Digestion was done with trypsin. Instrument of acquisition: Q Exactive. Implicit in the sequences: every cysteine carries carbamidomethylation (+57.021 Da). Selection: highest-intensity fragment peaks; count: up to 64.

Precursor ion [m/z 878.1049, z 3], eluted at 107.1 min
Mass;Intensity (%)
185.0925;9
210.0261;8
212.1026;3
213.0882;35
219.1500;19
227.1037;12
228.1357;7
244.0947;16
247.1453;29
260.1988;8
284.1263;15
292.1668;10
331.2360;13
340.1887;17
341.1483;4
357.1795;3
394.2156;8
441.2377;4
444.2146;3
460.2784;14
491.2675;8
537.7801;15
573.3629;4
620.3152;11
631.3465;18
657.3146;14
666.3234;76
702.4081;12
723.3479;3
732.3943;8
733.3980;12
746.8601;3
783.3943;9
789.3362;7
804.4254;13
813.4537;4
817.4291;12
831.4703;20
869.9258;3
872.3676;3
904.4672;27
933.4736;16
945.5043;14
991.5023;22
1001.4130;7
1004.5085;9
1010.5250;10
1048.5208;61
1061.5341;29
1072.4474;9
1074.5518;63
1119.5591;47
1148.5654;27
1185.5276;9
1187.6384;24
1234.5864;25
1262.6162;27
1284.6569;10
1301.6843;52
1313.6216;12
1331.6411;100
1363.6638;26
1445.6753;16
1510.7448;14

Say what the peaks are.
260.1988 [y2] | 331.2360 [y3] | 460.2784 [y4] | 573.3629 [y5] | 702.4081 [y6] | 817.4291 [y7] | 904.4672 [y8] | 991.5023 [y9] | 1048.5208 [y10] | 1119.5591 [y11] | 1234.5864 [y12] | 1331.6411 [y13] | 666.3234 [y13^2+] | 1445.6753 [y14] | 723.3479 [y14^2+] | 292.1668 [b2] | 631.3465 [b5] | 732.3943 [b6] | 831.4703 [b7] | 945.5043 [b8] | 1074.5518 [b9] | 537.7801 [b9^2+] | 1187.6384 [b10] | 1301.6843 [b11] | 1313.6216 [y13-H2O] | 657.3146 [y13-H2O^2+] | 813.4537 [b7-H2O] | 1284.6569 [b11-NH3] | 185.0925 [internal-PD-CO] | 212.1026 [internal-NP] | 213.0882 [internal-PD] | 227.1037 [internal-PE] | 228.1357 [internal-LN] | 244.0947 [internal-NE] | 284.1263 [internal-PDA] | 340.1887 [internal-PEI] | 341.1483 [internal-PDAG] | 357.1795 [internal-NEL] | 441.2377 [internal-PEIT] | 444.2146 [internal-TVNE]

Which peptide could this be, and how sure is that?
KYPEITVNELNPDAGSSDEIEAIK
Posterior probability: 0.99
Further peaks fit a co-eluting peptide: VFFTNSGAEALECAIK [z=2] - 247.1453 [b2] | 394.2156 [b3] | 491.2675 [y4] | 620.3152 [y5] | 733.3980 [y6] | 933.4736 [y8] | 1004.5085 [y9] | 1061.5341 [y10] | 1148.5654 [y11] | 1262.6162 [y12] | 1363.6638 [y13]